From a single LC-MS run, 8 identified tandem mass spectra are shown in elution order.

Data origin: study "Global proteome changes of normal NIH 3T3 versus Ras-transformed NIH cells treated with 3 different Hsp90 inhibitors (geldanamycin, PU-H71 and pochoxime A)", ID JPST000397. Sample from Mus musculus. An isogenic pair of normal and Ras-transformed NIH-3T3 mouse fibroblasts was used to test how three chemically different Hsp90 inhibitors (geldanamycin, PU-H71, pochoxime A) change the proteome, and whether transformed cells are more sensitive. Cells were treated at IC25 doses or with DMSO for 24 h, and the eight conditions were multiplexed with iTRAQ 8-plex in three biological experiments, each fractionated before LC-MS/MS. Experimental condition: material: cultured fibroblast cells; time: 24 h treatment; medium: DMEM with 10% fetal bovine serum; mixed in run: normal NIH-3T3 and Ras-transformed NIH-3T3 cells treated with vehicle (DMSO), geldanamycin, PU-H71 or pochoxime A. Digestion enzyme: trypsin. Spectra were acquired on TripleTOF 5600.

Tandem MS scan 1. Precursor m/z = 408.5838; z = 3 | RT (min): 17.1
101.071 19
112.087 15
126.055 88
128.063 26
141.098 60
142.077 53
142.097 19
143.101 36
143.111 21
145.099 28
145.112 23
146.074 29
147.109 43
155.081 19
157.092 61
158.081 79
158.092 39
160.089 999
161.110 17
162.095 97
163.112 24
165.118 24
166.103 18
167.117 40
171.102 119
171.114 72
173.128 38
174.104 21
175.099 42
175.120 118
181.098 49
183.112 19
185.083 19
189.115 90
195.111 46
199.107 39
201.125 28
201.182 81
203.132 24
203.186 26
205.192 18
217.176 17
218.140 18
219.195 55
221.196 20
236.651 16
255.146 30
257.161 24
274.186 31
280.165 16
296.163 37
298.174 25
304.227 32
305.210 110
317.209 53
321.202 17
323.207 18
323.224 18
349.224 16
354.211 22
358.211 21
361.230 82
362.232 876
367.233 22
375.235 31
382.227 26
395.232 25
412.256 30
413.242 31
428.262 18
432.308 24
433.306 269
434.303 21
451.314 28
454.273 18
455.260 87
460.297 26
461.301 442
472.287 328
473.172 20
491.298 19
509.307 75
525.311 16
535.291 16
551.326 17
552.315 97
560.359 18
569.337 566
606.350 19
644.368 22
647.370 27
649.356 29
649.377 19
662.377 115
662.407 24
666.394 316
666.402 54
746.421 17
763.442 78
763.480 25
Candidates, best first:
#1 (itraq8)-GVPPPPTVR (99%)
Modifications: an iTRAQ 8-plex tag on the N-terminus
Share of listed intensity explained: 53%
Protein's organism: Mus musculus
Residues the ladder does not order: none
Fragment matches: 175.120 [y1 +R], 274.186 [y2 +V], 375.235 [y3 +T], 472.287 [y4 +P], 236.651 [y4++], 569.337 [y5 +P], 666.394 [y6 +P], 763.442 [y7 +P], 382.227 [y7++], 362.232 [b1 +(itraq8)-G], 461.301 [b2 +V], 158.092 [y1-NH3], 257.161 [y2-NH3], 358.211 [y3-NH3], 454.273 [y4-H2O], 455.260 [y4-NH3], 551.326 [y5-H2O], 552.315 [y5-NH3], 649.377 [y6-NH3], 746.421 [y7-NH3], 433.306 [a2], 167.117 [int PP-CO], 171.114 [int PT-CO], 181.098 [int PT-H2O], 195.111 [int PP], 199.107 [int PT], 280.165 [int PTV-H2O], 298.174 [int PTV], 112.087 [immonium R-NH3], 305.210 [tag ion]

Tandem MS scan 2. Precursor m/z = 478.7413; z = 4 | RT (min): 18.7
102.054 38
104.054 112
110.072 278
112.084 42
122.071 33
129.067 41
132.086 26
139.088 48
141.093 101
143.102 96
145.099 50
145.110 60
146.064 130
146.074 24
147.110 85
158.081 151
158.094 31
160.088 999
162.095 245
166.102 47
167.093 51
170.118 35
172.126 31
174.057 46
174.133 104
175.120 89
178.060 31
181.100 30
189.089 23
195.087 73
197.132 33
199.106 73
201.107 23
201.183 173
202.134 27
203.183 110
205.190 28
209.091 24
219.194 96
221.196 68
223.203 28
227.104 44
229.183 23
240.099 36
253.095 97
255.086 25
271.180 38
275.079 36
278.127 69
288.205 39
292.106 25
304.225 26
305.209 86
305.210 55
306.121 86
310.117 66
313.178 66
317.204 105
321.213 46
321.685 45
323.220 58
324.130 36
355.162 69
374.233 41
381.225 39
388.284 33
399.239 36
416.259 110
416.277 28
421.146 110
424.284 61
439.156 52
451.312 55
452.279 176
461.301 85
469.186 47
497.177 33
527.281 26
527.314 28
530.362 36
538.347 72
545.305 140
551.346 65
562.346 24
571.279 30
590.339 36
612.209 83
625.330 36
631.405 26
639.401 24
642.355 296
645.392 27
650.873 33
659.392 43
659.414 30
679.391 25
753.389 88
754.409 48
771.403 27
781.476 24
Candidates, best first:
#1 (ac)-MEGHDPK(itraq8)EPEQLR (99%)
Modifications: acetylation on the N-terminus and an iTRAQ 8-plex tag on K7
Share of listed intensity explained: 29%
Protein's organism: Mus musculus
Residues the ladder does not order: E2-H4, P6-K7
Fragment matches: 175.120 [y1 +R], 288.205 [y2 +L], 416.259 [y3 +Q], 545.305 [y4 +E], 642.355 [y5 +P], 321.685 [y5++], 771.403 [y6 +E], 650.873 [y8++ +PK(itraq8)], 174.057 [b1 +(ac)-M], 497.177 [b4 +EGH], 612.209 [b5 +D], 571.279 [b7++ +PK(itraq8)], 158.094 [y1-NH3], 271.180 [y2-NH3], 399.239 [y3-NH3], 625.330 [y5-NH3], 753.389 [y6-H2O], 146.064 [a1], 469.186 [a4], 306.121 [int EGH-H2O], 324.130 [int EGH], 355.162 [int PEQ], 439.156 [int EGHD], 102.054 [immonium E], 104.054 [immonium M], 110.072 [immonium H], 305.210 [tag ion]

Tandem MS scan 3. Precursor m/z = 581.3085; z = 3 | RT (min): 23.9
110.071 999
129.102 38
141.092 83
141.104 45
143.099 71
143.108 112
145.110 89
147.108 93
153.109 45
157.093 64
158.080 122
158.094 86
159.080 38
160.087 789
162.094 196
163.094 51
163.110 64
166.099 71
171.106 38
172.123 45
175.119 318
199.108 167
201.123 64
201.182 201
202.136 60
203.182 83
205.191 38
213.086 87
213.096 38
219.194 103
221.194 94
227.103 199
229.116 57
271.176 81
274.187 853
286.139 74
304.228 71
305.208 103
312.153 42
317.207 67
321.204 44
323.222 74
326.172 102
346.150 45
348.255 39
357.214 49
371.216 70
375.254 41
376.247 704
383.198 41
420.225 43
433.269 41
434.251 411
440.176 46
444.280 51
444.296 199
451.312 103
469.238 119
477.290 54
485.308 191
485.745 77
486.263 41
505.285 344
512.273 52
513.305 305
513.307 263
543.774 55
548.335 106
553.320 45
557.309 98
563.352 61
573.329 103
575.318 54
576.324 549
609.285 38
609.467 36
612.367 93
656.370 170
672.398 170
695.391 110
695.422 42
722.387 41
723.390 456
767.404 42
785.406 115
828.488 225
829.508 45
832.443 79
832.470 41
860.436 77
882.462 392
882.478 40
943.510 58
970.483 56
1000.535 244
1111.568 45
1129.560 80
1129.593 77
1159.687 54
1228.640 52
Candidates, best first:
#1 (itraq8)-EAAFHPEVAPDVR (99%)
Modifications: an iTRAQ 8-plex tag on the N-terminus
Share of listed intensity explained: 40%
Protein's organism: Mus musculus
Residues the ladder does not order: V8-A9, P10-D11
Fragment matches: 175.119 [y1 +R], 274.187 [y2 +V], 486.263 [y4 +PD], 656.370 [y6 +VA], 785.406 [y7 +E], 882.462 [y8 +P], 434.251 [b1 +(itraq8)-E], 505.285 [b2 +A], 576.324 [b3 +A], 723.390 [b4 +F], 860.436 [b5 +H], 543.774 [b7++ +PE], 158.094 [y1-NH3], 469.238 [y4-NH3], 767.404 [y7-H2O], 477.290 [a2], 548.335 [a3], 312.153 [int PDV], 609.285 [int PEVAPD], 110.071 [immonium H], 305.208 [tag ion]

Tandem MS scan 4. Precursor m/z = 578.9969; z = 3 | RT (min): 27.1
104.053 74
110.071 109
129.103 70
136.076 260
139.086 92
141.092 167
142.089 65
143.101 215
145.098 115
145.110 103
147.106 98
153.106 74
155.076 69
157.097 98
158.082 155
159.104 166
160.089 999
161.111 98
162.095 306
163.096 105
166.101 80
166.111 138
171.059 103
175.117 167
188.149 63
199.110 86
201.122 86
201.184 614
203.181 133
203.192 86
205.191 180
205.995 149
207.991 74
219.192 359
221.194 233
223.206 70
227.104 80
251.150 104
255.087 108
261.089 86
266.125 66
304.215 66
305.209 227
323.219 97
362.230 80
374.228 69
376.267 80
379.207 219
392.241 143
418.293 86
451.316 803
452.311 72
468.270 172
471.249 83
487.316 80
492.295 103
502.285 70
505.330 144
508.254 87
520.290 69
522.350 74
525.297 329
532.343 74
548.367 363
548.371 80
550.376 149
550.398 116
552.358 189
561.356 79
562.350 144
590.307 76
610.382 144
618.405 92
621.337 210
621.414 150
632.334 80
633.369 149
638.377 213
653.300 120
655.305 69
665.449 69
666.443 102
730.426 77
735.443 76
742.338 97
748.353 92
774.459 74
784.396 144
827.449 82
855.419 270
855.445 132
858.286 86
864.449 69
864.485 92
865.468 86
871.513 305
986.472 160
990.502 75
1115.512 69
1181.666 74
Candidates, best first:
#1 (itraq8)-YGIPEPPEPK(itraq8) (99%)
Modifications: an iTRAQ 8-plex tag on the N-terminus and an iTRAQ 8-plex tag on K10
Share of listed intensity explained: 19%
Residues the ladder does not order: P7-E8
Fragment matches: 451.316 [y1 +K(itraq8)], 548.371 [y2 +P], 774.459 [y4 +PE], 871.513 [y5 +P], 468.270 [b1 +(itraq8)-Y], 525.297 [b2 +G], 638.377 [b3 +I], 735.443 [b4 +P], 864.485 [b5 +E], 610.382 [a3], 136.076 [immonium Y], 305.209 [tag ion]

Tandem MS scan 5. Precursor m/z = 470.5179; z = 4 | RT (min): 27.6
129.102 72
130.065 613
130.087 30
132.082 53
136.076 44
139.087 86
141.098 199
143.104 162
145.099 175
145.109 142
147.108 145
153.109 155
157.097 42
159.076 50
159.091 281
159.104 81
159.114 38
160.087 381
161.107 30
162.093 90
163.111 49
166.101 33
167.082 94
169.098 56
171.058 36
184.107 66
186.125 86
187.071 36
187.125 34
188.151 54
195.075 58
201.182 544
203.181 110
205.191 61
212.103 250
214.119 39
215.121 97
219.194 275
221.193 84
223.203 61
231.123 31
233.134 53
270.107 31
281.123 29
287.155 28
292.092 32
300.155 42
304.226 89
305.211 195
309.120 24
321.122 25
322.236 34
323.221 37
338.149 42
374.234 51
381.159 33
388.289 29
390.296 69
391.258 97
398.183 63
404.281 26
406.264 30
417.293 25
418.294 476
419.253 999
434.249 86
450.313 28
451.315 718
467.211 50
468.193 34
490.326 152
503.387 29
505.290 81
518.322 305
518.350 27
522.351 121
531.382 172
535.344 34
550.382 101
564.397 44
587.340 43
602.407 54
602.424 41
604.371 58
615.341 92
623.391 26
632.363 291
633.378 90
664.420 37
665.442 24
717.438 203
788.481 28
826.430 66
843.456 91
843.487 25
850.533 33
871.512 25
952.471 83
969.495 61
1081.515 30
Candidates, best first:
#1 (itraq8)-NVNPNWSVNVK(itraq8) (99%)
Modifications: an iTRAQ 8-plex tag on the N-terminus and an iTRAQ 8-plex tag on K11
Share of listed intensity explained: 33%
Residues the ladder does not order: P4-N5, S7-V8
Fragment matches: 451.315 [y1 +K(itraq8)], 550.382 [y2 +V], 664.420 [y3 +N], 850.533 [y5 +SV], 419.253 [b1 +(itraq8)-N], 518.322 [b2 +V], 632.363 [b3 +N], 843.456 [b5 +PN], 615.341 [b3-NH3], 826.430 [b5-NH3], 391.258 [a1], 490.326 [a2], 604.371 [a3], 398.183 [int PNW], 159.091 [immonium W], 305.211 [tag ion]

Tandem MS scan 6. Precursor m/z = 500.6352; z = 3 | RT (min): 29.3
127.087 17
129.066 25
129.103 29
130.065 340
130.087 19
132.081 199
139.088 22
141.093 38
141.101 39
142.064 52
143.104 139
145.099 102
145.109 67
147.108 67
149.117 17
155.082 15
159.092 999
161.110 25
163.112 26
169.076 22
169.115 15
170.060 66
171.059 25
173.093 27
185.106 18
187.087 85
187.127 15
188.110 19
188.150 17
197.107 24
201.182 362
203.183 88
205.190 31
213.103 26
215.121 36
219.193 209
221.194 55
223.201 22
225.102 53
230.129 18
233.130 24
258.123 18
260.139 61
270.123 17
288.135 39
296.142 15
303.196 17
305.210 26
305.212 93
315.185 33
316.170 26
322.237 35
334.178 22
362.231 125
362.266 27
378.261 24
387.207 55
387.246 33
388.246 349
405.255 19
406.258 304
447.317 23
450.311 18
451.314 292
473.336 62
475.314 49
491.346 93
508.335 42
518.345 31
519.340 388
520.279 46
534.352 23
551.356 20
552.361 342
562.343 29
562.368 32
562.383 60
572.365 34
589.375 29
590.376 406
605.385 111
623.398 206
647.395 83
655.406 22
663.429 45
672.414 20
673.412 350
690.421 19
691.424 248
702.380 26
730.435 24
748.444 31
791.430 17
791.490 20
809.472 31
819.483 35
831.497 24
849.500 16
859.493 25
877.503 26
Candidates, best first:
#1 (itraq8)-TLATWATK(itraq8) (99%)
Modifications: an iTRAQ 8-plex tag on the N-terminus and an iTRAQ 8-plex tag on K8
Share of listed intensity explained: 50%
Protein's organism: Mus musculus
Residues the ladder does not order: none
Fragment matches: 451.314 [y1 +K(itraq8)], 552.361 [y2 +T], 623.398 [y3 +A], 809.472 [y4 +W], 406.258 [b1 +(itraq8)-T], 519.340 [b2 +L], 590.376 [b3 +A], 691.424 [b4 +T], 877.503 [b5 +W], 534.352 [y2-H2O], 605.385 [y3-H2O], 303.196 [y3-H2O++], 572.365 [b3-H2O], 673.412 [b4-H2O], 859.493 [b5-H2O], 378.261 [a1], 491.346 [a2], 562.383 [a3], 663.429 [a4], 230.129 [int WA-CO], 258.123 [int WA], 159.092 [immonium W], 305.210 [tag ion]

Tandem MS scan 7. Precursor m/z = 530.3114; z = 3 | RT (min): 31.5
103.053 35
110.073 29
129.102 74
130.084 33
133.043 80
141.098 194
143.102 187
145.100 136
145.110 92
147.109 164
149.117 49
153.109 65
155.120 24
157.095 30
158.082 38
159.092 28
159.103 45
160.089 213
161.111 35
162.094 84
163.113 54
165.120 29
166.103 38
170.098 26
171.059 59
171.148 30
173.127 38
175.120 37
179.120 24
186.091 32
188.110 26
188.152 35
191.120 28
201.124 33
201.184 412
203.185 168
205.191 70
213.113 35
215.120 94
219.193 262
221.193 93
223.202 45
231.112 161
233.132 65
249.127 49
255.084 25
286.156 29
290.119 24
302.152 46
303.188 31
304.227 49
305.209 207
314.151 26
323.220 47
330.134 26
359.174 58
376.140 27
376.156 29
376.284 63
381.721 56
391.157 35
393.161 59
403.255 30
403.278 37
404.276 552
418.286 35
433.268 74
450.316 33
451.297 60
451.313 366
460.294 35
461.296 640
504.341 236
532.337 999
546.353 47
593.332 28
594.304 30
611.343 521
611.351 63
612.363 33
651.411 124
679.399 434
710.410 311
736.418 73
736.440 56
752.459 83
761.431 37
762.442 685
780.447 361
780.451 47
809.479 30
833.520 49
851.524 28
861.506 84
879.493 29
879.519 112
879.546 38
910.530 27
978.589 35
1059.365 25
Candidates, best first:
#1 (itraq8)-VGAFTVVC(cam)K(itraq8) (99%)
Modifications: an iTRAQ 8-plex tag on the N-terminus, carbamidomethylation on C8 and an iTRAQ 8-plex tag on K9
Share of listed intensity explained: 49%
Protein's organism: Mus musculus
Residues the ladder does not order: none
Fragment matches: 451.313 [y1 +K(itraq8)], 611.351 [y2 +C(cam)], 710.410 [y3 +V], 809.479 [y4 +V], 910.530 [y5 +T], 593.332 [y8++ +GAF], 404.276 [b1 +(itraq8)-V], 461.296 [b2 +G], 532.337 [b3 +A], 679.399 [b4 +F], 780.451 [b5 +T], 879.519 [b6 +V], 978.589 [b7 +V], 762.442 [b5-H2O], 861.506 [b6-H2O], 376.284 [a1], 504.341 [a3], 651.411 [a4], 752.459 [a5], 851.524 [a6], 359.174 [int VVC(cam)], 133.043 [immonium C(cam)], 305.209 [tag ion]

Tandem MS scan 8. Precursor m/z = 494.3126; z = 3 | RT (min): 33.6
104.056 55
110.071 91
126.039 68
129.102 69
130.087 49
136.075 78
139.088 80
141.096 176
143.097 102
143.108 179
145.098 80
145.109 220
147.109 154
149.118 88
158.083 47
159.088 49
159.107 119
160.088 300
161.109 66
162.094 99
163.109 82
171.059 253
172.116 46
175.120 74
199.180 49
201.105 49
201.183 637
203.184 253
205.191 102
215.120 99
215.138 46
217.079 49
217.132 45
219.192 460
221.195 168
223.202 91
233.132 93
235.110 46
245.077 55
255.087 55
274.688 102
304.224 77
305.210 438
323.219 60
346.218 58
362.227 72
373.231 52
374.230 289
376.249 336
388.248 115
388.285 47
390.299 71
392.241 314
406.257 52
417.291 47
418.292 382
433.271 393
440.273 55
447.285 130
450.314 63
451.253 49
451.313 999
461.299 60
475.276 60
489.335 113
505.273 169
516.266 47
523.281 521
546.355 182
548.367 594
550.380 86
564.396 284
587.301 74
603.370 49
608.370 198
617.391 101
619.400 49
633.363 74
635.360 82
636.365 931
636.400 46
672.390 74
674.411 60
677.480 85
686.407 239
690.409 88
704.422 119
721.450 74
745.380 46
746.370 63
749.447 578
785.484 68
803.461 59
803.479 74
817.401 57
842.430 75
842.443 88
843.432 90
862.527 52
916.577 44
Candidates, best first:
#1 (itraq8)-SMLLLAPK(itraq8) (99%)
Modifications: an iTRAQ 8-plex tag on the N-terminus and an iTRAQ 8-plex tag on K8
Share of listed intensity explained: 34%
Protein's organism: Mus musculus
Residues the ladder does not order: none
Fragment matches: 451.313 [y1 +K(itraq8)], 548.367 [y2 +P], 274.688 [y2++], 619.400 [y3 +A], 392.241 [b1 +(itraq8)-S], 523.281 [b2 +M], 636.365 [b3 +L], 749.447 [b4 +L], 862.527 [b5 +L], 505.273 [b2-H2O], 608.370 [a3], 721.450 [a4], 305.210 [tag ion]